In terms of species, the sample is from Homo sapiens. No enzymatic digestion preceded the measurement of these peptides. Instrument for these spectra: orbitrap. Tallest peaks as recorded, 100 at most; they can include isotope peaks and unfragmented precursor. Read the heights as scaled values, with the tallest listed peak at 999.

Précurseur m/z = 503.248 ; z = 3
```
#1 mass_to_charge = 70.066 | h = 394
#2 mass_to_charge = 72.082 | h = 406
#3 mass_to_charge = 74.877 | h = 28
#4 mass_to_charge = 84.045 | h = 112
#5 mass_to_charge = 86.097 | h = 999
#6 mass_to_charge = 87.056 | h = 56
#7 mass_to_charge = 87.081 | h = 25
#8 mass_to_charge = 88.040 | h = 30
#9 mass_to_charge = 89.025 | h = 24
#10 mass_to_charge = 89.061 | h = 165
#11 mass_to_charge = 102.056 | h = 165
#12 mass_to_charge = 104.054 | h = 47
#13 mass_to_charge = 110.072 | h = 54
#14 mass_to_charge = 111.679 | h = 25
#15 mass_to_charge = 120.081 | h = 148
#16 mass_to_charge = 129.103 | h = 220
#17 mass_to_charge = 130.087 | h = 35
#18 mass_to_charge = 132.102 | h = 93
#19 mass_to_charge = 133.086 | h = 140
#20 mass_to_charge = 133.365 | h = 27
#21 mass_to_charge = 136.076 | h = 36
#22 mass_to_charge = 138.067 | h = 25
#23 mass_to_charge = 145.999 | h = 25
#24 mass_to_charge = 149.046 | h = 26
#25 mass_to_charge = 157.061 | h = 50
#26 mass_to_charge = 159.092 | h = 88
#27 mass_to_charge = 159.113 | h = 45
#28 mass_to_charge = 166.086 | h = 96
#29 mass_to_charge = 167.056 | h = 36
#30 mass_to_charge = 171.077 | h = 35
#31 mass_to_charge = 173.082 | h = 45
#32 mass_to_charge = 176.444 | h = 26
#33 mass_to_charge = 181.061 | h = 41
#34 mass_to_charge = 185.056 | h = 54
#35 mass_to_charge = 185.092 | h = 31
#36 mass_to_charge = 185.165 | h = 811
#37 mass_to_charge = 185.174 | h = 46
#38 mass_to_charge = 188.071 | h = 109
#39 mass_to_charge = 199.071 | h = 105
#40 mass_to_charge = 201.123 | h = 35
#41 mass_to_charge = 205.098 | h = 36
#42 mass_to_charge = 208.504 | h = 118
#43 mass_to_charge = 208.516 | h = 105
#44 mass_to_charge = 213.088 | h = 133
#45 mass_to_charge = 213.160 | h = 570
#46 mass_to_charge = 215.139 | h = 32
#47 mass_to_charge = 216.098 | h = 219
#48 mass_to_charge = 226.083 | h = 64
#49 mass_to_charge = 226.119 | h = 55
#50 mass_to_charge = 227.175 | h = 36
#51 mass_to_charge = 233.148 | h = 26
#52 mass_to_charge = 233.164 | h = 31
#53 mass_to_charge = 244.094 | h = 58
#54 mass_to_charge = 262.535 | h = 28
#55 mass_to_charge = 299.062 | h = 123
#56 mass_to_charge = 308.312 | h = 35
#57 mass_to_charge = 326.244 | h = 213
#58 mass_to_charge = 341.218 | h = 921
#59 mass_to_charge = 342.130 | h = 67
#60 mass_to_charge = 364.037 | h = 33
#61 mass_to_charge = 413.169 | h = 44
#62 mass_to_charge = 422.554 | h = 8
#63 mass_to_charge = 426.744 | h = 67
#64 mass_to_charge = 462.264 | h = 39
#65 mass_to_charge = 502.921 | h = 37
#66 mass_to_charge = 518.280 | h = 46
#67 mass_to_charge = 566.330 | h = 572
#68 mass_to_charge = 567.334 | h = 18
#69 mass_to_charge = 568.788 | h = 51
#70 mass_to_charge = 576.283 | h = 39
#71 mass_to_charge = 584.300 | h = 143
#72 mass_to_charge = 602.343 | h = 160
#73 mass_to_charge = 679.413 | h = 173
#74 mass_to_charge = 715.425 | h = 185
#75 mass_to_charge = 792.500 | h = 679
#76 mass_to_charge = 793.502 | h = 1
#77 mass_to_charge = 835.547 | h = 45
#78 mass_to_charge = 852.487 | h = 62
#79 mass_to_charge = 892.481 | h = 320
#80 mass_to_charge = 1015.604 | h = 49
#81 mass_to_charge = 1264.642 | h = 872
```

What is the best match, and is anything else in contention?
NEPDEAHLIQRW - 99%

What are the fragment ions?
y1 = 205.098, y4 = 602.343, y5 = 715.425, y6 = 852.487, y6(2+) = 426.744, y7(2+) = 462.264, y9(2+) = 584.300, y10 = 1264.642, b2 = 244.094, y8-NH3(2+) = 518.280, b2-H2O = 226.083, a1 = 87.056, a2 = 216.098, internal EPD = 342.130, internal PDEA = 413.169, immonium P = 70.066, immonium E-H2O = 84.045, immonium L/I = 86.097, immonium D = 88.040, immonium E = 102.056, immonium H = 110.072, immonium W = 159.092

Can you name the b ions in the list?
b2.

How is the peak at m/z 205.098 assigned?
The signal at m/z 205.098 corresponds to y1, namely the last residue (W), charge 1+.

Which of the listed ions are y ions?
y1, y4, y5, y6, y7, y9 and y10.

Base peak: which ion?
It is immonium L/I at m/z 86.097: the immonium ion of leucine or isoleucine.